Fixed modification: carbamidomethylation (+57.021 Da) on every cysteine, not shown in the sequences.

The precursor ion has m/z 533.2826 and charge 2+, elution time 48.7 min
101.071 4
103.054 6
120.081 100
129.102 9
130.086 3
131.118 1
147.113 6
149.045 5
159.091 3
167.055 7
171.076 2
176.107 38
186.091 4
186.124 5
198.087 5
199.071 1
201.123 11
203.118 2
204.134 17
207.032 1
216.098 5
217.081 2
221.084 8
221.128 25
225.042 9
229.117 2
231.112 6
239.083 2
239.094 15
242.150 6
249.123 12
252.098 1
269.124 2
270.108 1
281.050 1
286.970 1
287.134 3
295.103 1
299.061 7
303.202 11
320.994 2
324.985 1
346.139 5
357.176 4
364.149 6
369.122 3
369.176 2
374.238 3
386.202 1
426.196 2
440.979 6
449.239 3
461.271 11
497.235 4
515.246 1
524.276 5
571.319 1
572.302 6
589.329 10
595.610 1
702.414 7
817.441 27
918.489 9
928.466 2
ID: FTDIQSAVGK (99%)
Mods: none | Elemental formula: C47H76N12O16 | Theoretical neutral mass: 1064.5502 Da | Matched intensity: 70% | Backbone bonds with an ion: 9 of 9 | From protein: Protein phosphatase PP2A regulatory subunit A (bma-paa-1, A0A0J9XLP4) | Position in protein: 271-280 | Organism: Brugia malayi
Peak assignments:
* 147.113 = y1
* 204.134 = y2
* 303.202 = y3
* 374.238 = y4
* 461.271 = y5
* 589.329 = y6
* 702.414 = y7
* 817.441 = y8
* 918.489 = y9
* 249.123 = b2
* 364.149 = b3
* 129.102 = y1-H2O
* 130.086 = y1-NH3
* 186.124 = y2-H2O
* 571.319 = y6-H2O
* 572.302 = y6-NH3
* 231.112 = b2-H2O
* 346.139 = b3-H2O
* 221.128 = a2
* 524.276 = precursor-H2O^2
* 198.087 = internal-QS-H2O
* 199.071 = internal-TD-H2O
* 201.123 = internal-DI-CO
* 216.098 = internal-QS
* 217.081 = internal-TD
* 229.117 = internal-DI
* 242.150 = internal-IQ
* 269.124 = internal-QSA-H2O
* 287.134 = internal-QSA
* 357.176 = internal-DIQ
* 386.202 = internal-QSAV
* 101.071 = imm. Q
* 120.081 = imm. F

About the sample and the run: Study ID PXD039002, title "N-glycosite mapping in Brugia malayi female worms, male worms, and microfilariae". Organism of origin: Brugia malayi. For digestion, trypsin was used. For these measurements the instrument was Q Exactive and fragmentation was done by HCD.